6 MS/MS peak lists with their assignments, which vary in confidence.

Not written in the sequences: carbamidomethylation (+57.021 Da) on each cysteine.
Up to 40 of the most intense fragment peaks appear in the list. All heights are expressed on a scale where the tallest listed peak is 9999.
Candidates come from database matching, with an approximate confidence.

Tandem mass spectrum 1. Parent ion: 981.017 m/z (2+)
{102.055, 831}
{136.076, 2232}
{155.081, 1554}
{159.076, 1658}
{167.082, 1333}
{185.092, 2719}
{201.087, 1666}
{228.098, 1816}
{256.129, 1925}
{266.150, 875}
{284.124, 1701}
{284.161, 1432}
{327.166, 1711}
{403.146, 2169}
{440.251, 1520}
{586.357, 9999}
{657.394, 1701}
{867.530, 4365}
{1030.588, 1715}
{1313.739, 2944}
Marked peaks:
* 586.36 = y6
* 657.39 = y7
* 867.53 = y9
* 1030.59 = y10
* 1313.74 = y13
* 228.10 = b3-H2O
* 155.08 = int PG
* 159.08 = int SA
* 167.08 = int PS-H2O
* 185.09 = int PS
* 201.09 = int AE
* 256.13 = int APS
* 266.15 = int PSV-H2O
* 284.16 = int PSV
* 327.17 = int APGT
* 440.25 = int PGTAL
* 102.06 = immonium E
* 136.08 = immonium Y
Proposed sequence: SSAETTAPSVYPLAPGTALK
Probability correct: 0.90
Elemental formula: C87H141N21O30 | Backbone bonds with an ion: 5 of 19

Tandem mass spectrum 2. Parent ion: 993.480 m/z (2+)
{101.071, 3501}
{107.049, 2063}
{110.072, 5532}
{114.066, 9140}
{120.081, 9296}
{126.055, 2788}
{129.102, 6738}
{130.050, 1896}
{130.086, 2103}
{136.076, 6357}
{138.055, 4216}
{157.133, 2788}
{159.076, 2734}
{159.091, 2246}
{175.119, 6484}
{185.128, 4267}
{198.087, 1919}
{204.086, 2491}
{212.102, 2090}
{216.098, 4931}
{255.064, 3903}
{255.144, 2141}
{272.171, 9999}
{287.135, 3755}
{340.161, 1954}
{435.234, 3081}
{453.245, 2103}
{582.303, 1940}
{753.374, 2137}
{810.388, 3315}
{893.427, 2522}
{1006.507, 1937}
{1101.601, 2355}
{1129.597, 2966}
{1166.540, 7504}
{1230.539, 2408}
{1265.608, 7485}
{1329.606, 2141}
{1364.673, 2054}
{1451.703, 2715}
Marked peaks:
* 175.12 = y1
* 272.17 = y2
* 435.23 = y3
* 582.30 = y4
* 810.39 = y6
* 1230.54 = y9
* 1329.61 = y10
* 185.13 = b2
* 255.14 = y2-NH3
* 893.43 = y7-CH4SO
* 1006.51 = y8-CH4SO
* 1166.54 = y9-CH4SO
* 1265.61 = y10-CH4SO
* 1364.67 = y11-CH4SO
* 1451.70 = y12-CH4SO
* 453.25 = b6-H2O
* 157.13 = a2
* 198.09 = int TGG-H2O
* 216.10 = int TGG
* 287.14 = int ATGG
* 120.08 = immonium F
* 136.08 = immonium Y
Proposed sequence: LATGGASVVCLM[+15.9949]NNFYPR
Probability correct: 0.90
Elemental formula: C86H136N24O26S2 | Backbone bonds with an ion: 8 of 17

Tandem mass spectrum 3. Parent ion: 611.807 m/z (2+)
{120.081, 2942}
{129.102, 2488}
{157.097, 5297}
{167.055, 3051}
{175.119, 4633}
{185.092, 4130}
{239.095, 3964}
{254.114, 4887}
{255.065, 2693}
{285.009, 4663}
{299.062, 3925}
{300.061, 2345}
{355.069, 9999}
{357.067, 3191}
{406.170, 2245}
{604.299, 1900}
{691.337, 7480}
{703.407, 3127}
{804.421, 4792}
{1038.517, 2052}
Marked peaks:
* 175.12 = y1
* 604.30 = y6
* 691.34 = y7
* 804.42 = y8
* 1038.52 = y10
* 185.09 = b2
* 254.11 = b3-H2O
* 157.10 = a2
* 120.08 = immonium F
Proposed sequence: SPSFLSASVGDR
Probability correct: 0.90
Elemental formula: C52H83N15O19 | Backbone bonds with an ion: 5 of 11

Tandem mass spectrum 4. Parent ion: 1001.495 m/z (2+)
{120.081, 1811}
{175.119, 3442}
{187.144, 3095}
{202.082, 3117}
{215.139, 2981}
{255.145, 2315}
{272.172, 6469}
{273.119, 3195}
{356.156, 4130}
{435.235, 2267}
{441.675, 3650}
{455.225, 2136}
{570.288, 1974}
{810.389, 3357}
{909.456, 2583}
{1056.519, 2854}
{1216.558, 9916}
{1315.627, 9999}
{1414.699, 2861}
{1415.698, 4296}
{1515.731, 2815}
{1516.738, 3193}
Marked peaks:
* 175.12 = y1
* 272.17 = y2
* 435.24 = y3
* 810.39 = y6
* 909.46 = y7
* 1056.52 = y8
* 1216.56 = y9
* 1315.63 = y10
* 1414.70 = y11
* 1515.73 = y12
* 215.14 = b2
* 255.15 = y2-NH3
* 570.29 = b7-H2O
* 187.14 = a2
* 202.08 = int SGG
* 273.12 = int SGGA
* 120.08 = immonium F
* 1415.70 = y11 13C
* 1516.74 = y12 13C
Proposed sequence: LTSGGATVVCFVNNFYPR
Probability correct: 0.99
Elemental formula: C90H136N24O26S | Backbone bonds with an ion: 11 of 17

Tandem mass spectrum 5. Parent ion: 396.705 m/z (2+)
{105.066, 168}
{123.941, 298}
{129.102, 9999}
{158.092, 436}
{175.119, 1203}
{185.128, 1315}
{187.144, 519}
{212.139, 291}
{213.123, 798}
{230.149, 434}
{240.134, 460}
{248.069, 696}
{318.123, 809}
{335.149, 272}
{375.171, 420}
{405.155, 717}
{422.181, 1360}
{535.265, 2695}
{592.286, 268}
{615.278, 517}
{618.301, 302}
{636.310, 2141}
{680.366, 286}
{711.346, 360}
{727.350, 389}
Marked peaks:
* 175.12 = y1
* 230.15 = b2
* 618.30 = b6
* 158.09 = y1-NH3
* 212.14 = b2-H2O
* 213.12 = b2-NH3
Proposed sequence: KTPM[+15.9949]GSR
Probability correct: 0.40

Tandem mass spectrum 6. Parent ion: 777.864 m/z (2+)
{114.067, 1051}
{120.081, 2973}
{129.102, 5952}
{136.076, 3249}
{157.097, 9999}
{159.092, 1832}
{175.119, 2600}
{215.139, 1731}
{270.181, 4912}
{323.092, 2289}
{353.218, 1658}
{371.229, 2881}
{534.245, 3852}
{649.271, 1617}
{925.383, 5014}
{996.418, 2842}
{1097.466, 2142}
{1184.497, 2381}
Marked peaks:
* 175.12 = y1
* 534.25 = y4
* 649.27 = y5
* 925.38 = y7
* 996.42 = y8
* 1097.47 = y9
* 1184.50 = y10
* 157.10 = b1
* 270.18 = b2
* 371.23 = b3
* 353.22 = b3-H2O
* 129.10 = a1
* 215.14 = int LT
* 120.08 = immonium F
Proposed sequence: [+43.0058]-LLTSTAFEDCQAR
Probability correct: 0.85
Elemental formula: C64H103N19O24S | Backbone bonds with an ion: 9 of 12

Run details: Organism: Rattus norvegicus. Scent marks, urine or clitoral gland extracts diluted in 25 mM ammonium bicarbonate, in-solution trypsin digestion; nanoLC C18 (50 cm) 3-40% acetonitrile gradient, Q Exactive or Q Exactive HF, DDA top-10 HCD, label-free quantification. Peptides were generated by digestion with trypsin.